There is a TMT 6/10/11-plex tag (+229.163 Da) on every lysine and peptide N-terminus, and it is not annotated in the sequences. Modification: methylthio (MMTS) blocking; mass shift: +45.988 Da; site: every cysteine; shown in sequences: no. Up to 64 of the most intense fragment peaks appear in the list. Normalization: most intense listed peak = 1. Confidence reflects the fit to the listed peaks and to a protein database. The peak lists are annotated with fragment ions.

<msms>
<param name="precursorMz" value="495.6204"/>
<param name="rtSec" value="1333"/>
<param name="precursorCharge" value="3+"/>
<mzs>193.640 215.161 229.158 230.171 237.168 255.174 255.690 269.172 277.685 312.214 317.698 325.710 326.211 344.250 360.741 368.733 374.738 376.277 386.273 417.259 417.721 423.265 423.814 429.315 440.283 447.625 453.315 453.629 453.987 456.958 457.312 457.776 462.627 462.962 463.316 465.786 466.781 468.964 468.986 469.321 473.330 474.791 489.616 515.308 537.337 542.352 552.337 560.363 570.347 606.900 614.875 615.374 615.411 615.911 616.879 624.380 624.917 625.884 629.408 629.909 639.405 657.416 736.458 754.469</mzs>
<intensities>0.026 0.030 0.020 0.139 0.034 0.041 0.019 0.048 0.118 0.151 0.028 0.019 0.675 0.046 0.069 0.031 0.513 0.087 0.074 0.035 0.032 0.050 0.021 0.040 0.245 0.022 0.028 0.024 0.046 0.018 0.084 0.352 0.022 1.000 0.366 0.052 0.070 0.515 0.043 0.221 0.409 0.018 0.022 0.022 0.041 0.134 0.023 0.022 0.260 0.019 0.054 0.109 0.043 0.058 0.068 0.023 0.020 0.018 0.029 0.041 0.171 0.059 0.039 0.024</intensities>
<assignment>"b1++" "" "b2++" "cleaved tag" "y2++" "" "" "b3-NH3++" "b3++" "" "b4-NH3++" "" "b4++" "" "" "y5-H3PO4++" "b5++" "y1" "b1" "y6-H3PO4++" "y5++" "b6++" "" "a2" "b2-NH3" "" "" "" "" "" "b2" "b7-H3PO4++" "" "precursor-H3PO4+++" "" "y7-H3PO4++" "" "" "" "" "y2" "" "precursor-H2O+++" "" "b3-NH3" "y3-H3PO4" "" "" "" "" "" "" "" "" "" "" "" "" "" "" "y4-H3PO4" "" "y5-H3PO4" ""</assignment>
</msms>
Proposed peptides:
* RAPPPPS[+79.9663]PK, probability 99%
Chemical formula: C59[13C]8H112N15[15N]2O18P
Precursor mass error: +5.1 ppm
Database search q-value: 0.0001
Taxon: Mus musculus
Precursor neutral mass: 1483.839 Da
Stretches of unproven order: none

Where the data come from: The sample analysed here came from Mus musculus. The sample: strain: C57BL/6J; material: quadriceps muscle; extract: TiO2 phosphopeptide enrichment (acetyl-lysine flow-through); sex: male; mixed groups: young, aged, aged + Corylin, pooled reference. Proteins were cut into peptides with trypsin. Measurements were performed with Orbitrap Fusion Lumos as the instrument.